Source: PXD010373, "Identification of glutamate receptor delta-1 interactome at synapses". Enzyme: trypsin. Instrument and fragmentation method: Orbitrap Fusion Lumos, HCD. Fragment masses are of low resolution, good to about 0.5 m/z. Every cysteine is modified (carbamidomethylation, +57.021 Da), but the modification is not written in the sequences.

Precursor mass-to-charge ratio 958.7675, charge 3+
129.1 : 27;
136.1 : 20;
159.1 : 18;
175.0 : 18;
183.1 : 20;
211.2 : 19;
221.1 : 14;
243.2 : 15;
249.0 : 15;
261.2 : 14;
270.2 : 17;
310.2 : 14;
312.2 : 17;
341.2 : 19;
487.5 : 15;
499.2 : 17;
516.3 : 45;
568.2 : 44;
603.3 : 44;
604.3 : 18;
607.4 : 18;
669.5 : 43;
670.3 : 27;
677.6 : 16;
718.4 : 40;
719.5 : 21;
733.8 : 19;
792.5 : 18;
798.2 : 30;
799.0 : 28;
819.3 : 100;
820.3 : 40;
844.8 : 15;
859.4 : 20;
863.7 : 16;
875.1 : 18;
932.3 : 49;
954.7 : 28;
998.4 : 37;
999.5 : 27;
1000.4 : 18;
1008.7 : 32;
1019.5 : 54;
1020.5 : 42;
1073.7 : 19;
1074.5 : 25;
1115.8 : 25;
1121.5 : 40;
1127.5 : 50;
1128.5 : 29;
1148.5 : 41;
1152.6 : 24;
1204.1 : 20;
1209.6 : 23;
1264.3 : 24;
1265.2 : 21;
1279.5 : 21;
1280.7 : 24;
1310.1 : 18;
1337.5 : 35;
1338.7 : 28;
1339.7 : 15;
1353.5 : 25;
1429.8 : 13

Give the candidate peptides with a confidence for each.
KTTLYFDEEPELEMESLTDSPEDR
Chance of being right: 99%
Not ruled out: none found

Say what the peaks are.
[(175.0, "y1"), (516.3, "y4"), (603.3, "y5"), (718.4, "y6"), (819.3, "y7"), (932.3, "y8"), (1019.5, "y9"), (1148.5, "y10"), (1279.5, "y11"), (607.4, "b5"), (998.4, "b8"), (1127.5, "b9"), (1353.5, "b11"), (677.6, "b11(2+)"), (733.8, "b12(2+)"), (863.7, "b14(2+)"), (499.2, "y4-17"), (136.1, "immonium Y"), (604.3, "y5 M+1"), (719.5, "y6 M+1"), (820.3, "y7 M+1"), (999.5, "b8 M+1"), (1020.5, "y9 M+1"), (1128.5, "b9 M+1")]

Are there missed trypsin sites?
After K1; 1 in total.

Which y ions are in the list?
y1, y4, y5, y6, y7, y8, y9, y10 and y11.